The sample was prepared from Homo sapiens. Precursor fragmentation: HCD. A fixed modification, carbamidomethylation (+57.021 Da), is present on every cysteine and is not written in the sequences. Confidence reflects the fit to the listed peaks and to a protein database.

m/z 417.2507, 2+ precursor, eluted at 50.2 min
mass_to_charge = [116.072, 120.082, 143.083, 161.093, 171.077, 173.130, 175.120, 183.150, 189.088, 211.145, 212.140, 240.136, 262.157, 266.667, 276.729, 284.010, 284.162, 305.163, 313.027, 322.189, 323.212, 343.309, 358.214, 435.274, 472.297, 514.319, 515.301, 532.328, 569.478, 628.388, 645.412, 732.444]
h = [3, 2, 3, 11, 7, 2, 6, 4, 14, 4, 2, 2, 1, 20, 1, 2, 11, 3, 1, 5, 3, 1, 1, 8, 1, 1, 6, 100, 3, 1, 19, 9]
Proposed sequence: TSLPLFR
P(correct): 99%
Could also be: none found
Theoretical neutral mass: 832.4807 Da; Intensity explained: 92%; Bonds covered: 6 of 6; Taxon: Homo sapiens; Neutral mass: 832.487 Da; Order not fixed by the main ion series: none
Labelled peaks: y4 (532.328); y4^2+ (266.667); y5 (645.412); b2 (189.088); a2 (161.093); b3-18 (284.162); y6 (732.444); y3 (435.274); b2-18 (171.077); y1 (175.120); y4-17 (515.301); y2 (322.189); int LP-28 (183.150); int LP (211.145); y2-17 (305.163); y5^2+ (323.212); F immonium (120.082); y4-18 (514.319); y6-17^2+ (358.214); y5-17 (628.388)